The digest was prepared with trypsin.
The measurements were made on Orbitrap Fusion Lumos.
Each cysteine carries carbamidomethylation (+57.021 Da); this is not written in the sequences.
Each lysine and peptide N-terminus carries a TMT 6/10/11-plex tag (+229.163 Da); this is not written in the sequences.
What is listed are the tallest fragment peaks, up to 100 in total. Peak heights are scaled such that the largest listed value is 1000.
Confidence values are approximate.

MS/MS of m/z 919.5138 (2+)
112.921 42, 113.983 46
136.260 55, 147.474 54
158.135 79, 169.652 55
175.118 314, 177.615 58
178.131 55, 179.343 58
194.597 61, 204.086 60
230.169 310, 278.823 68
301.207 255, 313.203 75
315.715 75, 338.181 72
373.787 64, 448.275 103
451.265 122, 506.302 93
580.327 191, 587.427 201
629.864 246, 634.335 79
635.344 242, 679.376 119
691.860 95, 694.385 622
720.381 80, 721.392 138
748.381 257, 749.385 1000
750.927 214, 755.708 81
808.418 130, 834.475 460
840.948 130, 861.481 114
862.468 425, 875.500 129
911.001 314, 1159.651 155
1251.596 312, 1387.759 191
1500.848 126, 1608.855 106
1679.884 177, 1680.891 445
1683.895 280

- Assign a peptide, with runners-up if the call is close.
  - KWQEEVELYR (prob. 99%)

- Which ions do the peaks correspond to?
  y1	175.118
cleaved tag	230.169
y2	338.181
y3	451.265
b5^2	580.327
b1	587.427
b6^2	629.864
y5	679.376
b7^2	694.385
b8^2	750.927
y6	808.418
precursor-NH3^2	911.001
b5	1159.651
y9	1251.596
b7	1387.759
b8	1500.848

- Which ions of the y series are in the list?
  y1, y2, y3, y5, y6 and y9.

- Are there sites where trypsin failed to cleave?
  After K1; 1 in total.